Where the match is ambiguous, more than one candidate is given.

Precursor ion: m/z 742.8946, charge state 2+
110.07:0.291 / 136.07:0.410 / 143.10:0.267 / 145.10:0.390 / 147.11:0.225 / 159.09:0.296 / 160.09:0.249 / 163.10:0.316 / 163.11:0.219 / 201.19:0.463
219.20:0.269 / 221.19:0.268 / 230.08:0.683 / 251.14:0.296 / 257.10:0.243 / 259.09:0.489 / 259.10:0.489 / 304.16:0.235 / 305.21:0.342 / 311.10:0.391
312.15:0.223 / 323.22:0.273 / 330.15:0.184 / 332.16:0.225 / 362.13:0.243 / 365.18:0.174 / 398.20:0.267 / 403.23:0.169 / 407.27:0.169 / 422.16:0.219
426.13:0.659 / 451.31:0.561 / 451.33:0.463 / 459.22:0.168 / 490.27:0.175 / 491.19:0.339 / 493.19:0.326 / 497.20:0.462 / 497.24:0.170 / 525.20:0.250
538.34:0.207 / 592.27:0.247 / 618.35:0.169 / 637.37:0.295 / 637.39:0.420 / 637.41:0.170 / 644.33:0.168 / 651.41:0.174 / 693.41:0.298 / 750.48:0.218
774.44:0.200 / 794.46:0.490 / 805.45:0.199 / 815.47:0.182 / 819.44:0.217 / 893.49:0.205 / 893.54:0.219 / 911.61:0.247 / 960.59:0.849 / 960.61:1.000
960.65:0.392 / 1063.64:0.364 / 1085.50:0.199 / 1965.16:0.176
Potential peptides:
1. YM[Oxidation]DVPILWK[iTRAQ8plex] (confident, 99%)
Modifications: oxidation on M2 and an iTRAQ 8-plex tag on K9
Calculated mass: 1483.8052 Da
Precursor error: -20.5 ppm
Backbone bonds with an ion: 6 of 8
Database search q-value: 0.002
Taxon: Arachis hypogaea
Labelled peaks: imm. Y (136.07), intact tag (305.21), b2 (311.10), b3-CH4SO (362.13), b3 (426.13), y1 (451.31), a4 (497.20), b4 (525.20), y2 (637.39), y3 (750.48), y5 (960.61)

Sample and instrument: Sample origin: Arachis hypogaea. The sample: run type: fraction series; material: shell; extract: high-pH reversed-phase peptide fraction; itraq channels: mixed treatment conditions. Cleaved with trypsin. Run on TripleTOF 5600.